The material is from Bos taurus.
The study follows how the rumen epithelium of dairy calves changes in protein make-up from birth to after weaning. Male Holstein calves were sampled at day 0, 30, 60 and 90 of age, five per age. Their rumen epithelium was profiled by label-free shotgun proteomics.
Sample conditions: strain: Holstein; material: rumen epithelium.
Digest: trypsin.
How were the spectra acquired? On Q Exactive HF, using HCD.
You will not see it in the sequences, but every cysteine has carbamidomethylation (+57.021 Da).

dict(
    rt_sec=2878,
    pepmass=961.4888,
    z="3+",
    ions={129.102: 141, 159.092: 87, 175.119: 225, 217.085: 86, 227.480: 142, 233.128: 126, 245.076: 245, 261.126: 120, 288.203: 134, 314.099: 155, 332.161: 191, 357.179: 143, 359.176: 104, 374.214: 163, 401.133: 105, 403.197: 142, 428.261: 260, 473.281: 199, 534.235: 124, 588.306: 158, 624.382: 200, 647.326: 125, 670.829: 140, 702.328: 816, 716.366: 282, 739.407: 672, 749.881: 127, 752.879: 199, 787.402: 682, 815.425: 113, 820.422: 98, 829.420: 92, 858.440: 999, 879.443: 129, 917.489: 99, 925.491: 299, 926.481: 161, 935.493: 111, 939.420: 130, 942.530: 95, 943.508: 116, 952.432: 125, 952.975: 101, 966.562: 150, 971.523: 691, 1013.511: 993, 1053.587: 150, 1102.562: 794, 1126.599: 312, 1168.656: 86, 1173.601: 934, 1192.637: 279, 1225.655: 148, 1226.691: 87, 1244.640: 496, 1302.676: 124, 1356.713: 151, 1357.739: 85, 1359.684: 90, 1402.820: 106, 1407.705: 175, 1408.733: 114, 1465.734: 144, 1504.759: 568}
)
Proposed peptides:
- RVATPVDWKN[Deamidated]GDSVMVLPTIPEEEAK: probable, 95%
Chemical formula: C127H204N32O42S
Share of listed intensity explained: 32%
Bonds covered: 13 of 25
Source protein: Peroxiredoxin-6 (PRDX6, O77834)
Location: 174-199
Organism: Bos taurus
Neutral mass: 2881.445 Da
Fragment matches:
mz,ion
702.328,y6+
815.425,y7+
1013.511,y9+
1126.599,y10+
1356.713,y12+
428.261,b4+
624.382,b6+
739.407,b7+
925.491,b8+
1053.587,b9+
1225.655,b11+
670.829,b12++
829.420,b15++
935.493,b17++
129.102,y1-H2O+
820.422,y15-H2O++
926.481,b17-H2O++
1359.684,b25-H2O++
159.092,immonium W